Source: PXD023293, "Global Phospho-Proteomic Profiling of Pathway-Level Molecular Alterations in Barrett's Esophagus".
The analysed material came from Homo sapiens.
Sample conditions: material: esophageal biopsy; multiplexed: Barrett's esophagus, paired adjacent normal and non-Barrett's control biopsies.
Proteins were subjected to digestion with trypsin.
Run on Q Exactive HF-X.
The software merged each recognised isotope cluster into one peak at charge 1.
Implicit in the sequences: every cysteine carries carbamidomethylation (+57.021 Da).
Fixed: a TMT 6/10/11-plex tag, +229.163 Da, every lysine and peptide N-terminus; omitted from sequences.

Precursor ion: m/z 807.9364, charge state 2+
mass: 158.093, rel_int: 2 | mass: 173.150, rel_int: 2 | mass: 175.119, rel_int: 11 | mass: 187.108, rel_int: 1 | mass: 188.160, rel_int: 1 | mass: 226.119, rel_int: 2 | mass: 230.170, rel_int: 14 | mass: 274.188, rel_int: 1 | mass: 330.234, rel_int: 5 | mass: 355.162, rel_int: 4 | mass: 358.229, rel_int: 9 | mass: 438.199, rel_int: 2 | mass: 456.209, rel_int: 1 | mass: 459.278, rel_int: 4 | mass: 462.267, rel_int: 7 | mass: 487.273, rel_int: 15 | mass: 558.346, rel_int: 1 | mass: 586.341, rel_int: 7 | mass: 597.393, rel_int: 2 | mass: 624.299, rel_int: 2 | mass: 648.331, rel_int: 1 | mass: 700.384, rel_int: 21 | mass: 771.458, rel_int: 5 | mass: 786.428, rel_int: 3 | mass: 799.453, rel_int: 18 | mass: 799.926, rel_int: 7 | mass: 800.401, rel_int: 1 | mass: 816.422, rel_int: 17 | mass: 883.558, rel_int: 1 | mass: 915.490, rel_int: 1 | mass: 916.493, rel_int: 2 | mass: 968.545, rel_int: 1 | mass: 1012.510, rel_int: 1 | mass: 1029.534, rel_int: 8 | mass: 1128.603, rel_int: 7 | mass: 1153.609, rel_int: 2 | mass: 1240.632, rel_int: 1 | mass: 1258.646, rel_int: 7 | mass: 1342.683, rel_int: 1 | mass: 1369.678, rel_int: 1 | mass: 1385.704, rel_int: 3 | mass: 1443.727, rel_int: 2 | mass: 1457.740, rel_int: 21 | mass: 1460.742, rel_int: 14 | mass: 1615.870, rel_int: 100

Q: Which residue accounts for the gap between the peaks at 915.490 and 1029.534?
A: The gap amounts to 114.044; the matching residue is asparagine (N) at residue mass 114.043.

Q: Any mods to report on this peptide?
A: No, none.

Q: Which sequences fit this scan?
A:
1. QEVNVPAGETSVR - very high, 99%

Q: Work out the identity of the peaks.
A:
175.119: y1+
274.188: y2+
462.267: y4+
648.331: y6+
816.422: y8+
915.490: y9+
1029.534: y10+
1128.603: y11+
358.229: b1+
487.273: b2+
586.341: b3+
700.384: b4+
799.453: b5+
1153.609: b9+
158.093: y1-NH3+
1012.510: y10-NH3+
330.234: a1+
459.278: a2+
558.346: a3+
771.458: a5+
187.108: internal SV
226.119: internal PAG
355.162: internal PAGE
456.209: internal PAGET
230.170: intact tag

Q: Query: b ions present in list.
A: b1, b2, b3, b4, b5 and b9.

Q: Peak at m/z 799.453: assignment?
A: m/z 799.453 is due to b5+, that is, the first 5 residues (QEVNV), charge 1+.

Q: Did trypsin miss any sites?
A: There are none.

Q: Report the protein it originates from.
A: Collagen alpha-1(VII) chain (COL7A1, Q02388), residues 281 to 293.